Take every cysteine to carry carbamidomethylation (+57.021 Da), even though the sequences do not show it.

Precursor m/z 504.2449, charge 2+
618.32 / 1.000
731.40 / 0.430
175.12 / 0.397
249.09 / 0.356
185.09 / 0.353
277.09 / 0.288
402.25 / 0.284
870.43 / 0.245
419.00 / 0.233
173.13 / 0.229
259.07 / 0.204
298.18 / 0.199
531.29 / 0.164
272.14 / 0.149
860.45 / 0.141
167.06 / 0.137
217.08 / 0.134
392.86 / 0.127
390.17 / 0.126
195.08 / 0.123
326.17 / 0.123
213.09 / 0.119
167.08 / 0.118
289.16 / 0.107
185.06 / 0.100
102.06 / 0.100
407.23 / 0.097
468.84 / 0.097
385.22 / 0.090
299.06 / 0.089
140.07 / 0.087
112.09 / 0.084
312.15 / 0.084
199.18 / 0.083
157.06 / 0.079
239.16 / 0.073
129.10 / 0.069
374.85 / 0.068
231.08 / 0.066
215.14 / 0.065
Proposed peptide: M(+15.99)EISELNR - 0.99
Modified residues: oxidation on M1
Monoisotopic mass: 1006.4753 Da
Error: -0.1 ppm
Cleavages seen: 7 of 7
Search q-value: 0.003
Peaks accounted for: 102.06 = immonium E; 112.09 = immonium R-17; 175.12 = y1; 213.09 = b2-64; 217.08 = internal-SE; 249.09 = a2; 259.07 = b2-18; 272.14 = y2-17; 277.09 = b2; 289.16 = y2; 326.17 = b3-64; 385.22 = y3-17; 390.17 = b3; 402.25 = y3; 531.29 = y4; 618.32 = y5; 731.40 = y6; 860.45 = y7

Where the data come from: The sample under study is from Rattus norvegicus. Recorded for this sample: method: nanoLC-MS/MS, data-dependent acquisition, label-free. The peptides come from proteins digested with trypsin.